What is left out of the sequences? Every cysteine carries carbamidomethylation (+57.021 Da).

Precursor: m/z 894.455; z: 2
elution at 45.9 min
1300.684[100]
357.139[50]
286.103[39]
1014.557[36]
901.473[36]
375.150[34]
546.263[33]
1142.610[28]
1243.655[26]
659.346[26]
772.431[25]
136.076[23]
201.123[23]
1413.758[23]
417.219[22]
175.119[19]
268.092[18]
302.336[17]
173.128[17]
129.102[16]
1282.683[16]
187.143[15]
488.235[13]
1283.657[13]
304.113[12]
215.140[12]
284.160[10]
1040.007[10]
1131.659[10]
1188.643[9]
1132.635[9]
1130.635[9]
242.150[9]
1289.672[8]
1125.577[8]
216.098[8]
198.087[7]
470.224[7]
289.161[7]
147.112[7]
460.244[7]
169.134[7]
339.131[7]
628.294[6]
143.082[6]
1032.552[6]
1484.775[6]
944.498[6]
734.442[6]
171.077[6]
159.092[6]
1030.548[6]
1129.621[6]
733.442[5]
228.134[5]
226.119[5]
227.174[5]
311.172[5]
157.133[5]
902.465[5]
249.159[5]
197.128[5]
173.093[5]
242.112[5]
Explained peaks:
y11 1300.68
b4-H2O 357.14
b3-H2O 286.10
y8 1014.56
y7 901.47
b4 375.15
y4 546.26
y9 1142.61
y10 1243.66
y5 659.35
y6 772.43
y12 1413.76
y3 417.22
y1 175.12
y11-H2O 1282.68
b5 488.24
y11-NH3 1283.66
b3 304.11
internal QL 242.15
b5-H2O 470.22
y2 289.16
b7-H2O 628.29
internal LL 227.17
internal TA 173.09
Proposed peptides:
1. DSTALGTQLELLEQNR, 0.90
Elemental formula: C74H126N22O29 | Monoisotopic mass: 1786.9061 Da | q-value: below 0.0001 | Protein match: Coiled-coil protein/Viral A-type inclusion protein repeat protein (QR46_4310, A0A132NNV1) | Position in protein: 1164-1179 | Taxon: Giardia duodenalis

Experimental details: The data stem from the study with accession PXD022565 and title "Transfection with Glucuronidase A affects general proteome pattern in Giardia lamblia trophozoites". Sample species: Giardia duodenalis assemblage B. Recorded for this sample: strain: WBC6; material: trophozoites; genotype: wild type (untransfected); medium: modified TYI-S-33. Digestion protease: trypsin. MS2 spectra: HCD, acquired on Q Exactive HF.